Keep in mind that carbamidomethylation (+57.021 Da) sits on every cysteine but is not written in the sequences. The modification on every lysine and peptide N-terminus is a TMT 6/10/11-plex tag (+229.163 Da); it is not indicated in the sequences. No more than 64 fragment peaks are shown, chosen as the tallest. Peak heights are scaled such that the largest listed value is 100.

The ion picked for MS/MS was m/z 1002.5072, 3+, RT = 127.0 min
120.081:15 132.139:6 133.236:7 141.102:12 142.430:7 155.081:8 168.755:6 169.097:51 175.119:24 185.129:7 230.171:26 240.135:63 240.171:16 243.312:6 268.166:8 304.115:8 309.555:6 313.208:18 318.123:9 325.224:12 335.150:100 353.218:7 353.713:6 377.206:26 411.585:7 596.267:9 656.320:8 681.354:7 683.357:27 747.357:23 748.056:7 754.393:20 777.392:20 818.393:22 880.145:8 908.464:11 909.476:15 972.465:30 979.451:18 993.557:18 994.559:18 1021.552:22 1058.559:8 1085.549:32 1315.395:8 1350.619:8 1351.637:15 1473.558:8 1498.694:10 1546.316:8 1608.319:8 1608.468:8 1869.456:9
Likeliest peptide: M(ox)PGTDAPGIPAALAFGSQVSDTLLDCR
Confidence: 90%
Modified residues: oxidation on M1; Chemical formula: C126[13C]4H210N33[15N]O43S2; Monoisotopic mass: 3004.4837 Da; Precursor mass error: +5.3 ppm; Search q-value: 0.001; Protein match: Dynactin subunit 1 (Dctn1, O08788); Protein positions: 805-831; Organism: Mus musculus; Measured neutral mass: 3004.500 Da; Residues whose order the peaks leave open: P2-D5, P7-G8, P10-V19, S20-D21, T22-D25
Fragment matches:
335.150	y2
240.135	internal PAA
1085.549	b9
972.465	b8
683.357	b5-CH4SO
230.171	whole tag
377.206	b1
175.119	y1
747.357	b5
818.393	b6
1021.552	b9-CH4SO
777.392	y6
754.393	b6-CH4SO
979.451	y8
120.081	imm F
908.464	b8-CH4SO
318.123	y2-NH3
268.166	internal PGI
304.115	internal SDT
353.218	internal IPAA

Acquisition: The sample under study is from Mus musculus. Recorded for this sample: material: spinal cord, Triton X-100 insoluble fraction; extract: 0.5% Triton X-100 insoluble fraction. For digestion, trypsin was used. The data come from Orbitrap Fusion Lumos.